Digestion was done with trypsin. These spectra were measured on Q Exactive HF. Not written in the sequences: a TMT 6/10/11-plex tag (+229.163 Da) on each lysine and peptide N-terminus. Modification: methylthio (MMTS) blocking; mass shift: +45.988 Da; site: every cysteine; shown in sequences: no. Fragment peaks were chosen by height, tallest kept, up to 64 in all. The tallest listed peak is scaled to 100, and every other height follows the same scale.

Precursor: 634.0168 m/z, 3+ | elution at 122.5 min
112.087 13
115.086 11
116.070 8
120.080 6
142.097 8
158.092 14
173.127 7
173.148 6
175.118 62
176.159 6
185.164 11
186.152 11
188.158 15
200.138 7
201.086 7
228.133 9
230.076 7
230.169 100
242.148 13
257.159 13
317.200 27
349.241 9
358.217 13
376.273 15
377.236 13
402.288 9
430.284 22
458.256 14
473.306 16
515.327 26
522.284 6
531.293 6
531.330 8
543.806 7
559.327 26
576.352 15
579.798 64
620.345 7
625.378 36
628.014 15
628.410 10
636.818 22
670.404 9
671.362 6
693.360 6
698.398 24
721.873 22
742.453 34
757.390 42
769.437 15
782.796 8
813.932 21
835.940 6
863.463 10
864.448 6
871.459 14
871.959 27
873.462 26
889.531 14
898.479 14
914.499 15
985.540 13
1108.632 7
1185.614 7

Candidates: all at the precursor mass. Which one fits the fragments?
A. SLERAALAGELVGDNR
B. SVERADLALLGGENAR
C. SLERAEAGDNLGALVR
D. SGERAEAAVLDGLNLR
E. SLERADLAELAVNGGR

C, SLERAEAGDNLGALVR. Ion types: b and y; matched: 9 for A, 3 for B, 21 for C, 5 for D and 8 for E.

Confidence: 99%
Marked peaks: 112.087 [Imm-R-NH3], 158.092 [y1-NH3], 175.118 [y1], 200.138 [NL-CO internal], 201.086 [AE internal], 228.133 [NL internal], 230.076 [DN internal], 230.169 [whole tag], 242.148 [LGA internal], 257.159 [y2-NH3], 317.200 [b1], 358.217 [b4^2+], 402.288 [a2], 430.284 [b2], 458.256 [b6^2+], 515.327 [y5], 522.284 [b8^2+], 531.330 [a3], 559.327 [b3], 579.798 [b9^2+], 628.014 [parent-H2O^3+], 628.410 [y6], 636.818 [b10^2+], 671.362 [y13^2+], 693.360 [b11^2+], 698.398 [b4-NH3], 721.873 [b12^2+], 742.453 [y7], 757.390 [b13^2+], 769.437 [b5-NH3], 813.932 [b14^2+], 863.463 [b15^2+], 898.479 [b6-NH3], 914.499 [y9], 985.540 [y10], 1185.614 [y12]